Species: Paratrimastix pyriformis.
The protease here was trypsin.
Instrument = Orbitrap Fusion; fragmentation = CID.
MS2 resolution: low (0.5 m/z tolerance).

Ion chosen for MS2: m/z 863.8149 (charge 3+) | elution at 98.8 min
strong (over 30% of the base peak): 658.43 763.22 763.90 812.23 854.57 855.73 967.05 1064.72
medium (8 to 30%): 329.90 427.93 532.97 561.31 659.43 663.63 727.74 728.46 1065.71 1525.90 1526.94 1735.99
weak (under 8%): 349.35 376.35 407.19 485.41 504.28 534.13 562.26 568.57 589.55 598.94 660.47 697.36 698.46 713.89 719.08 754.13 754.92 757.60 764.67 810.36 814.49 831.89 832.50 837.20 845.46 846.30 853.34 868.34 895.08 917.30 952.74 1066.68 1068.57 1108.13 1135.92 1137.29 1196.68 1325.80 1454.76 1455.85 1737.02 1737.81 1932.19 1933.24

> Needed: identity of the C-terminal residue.
K (lysine).

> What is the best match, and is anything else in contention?
(tmt)-VRPDLQEEEEAPLPVPGQK(tmt) [0.99]

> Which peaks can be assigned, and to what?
{"658.43": "y4", "763.22": "b11^2", "854.57": "y6", "812.23": "b12^2", "1064.72": "y8", "855.73": "y6+i", "659.43": "y4+i", "532.97": "y8^2", "727.74": "b10^2", "1525.90": "b11", "1526.94": "b11+i", "329.90": "y4^2", "663.63": "b9^2", "1065.71": "y8+i", "427.93": "y6^2", "561.31": "y3", "1735.99": "b13", "917.30": "b14^2", "1737.02": "b13+i", "598.94": "b8^2", "376.35": "y1", "568.57": "y9^2", "757.60": "y5", "1454.76": "b10", "1455.85": "b10+i", "504.28": "y2", "1933.24": "b15+i", "719.08": "b10-H2O^2", "1196.68": "b8", "562.26": "y3+i", "349.35": "b4^2", "1325.80": "b9", "1932.19": "b15", "485.41": "b2"}

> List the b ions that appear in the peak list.
b2, b4, b8, b9, b10, b11, b12, b13, b14 and b15.

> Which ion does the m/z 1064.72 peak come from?
The ion observed at m/z 1064.72 is y8. It represents the last 8 residues (PLPVPGQK), charge 1+.

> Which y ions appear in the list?
y1, y2, y3, y4, y5, y6, y8 and y9.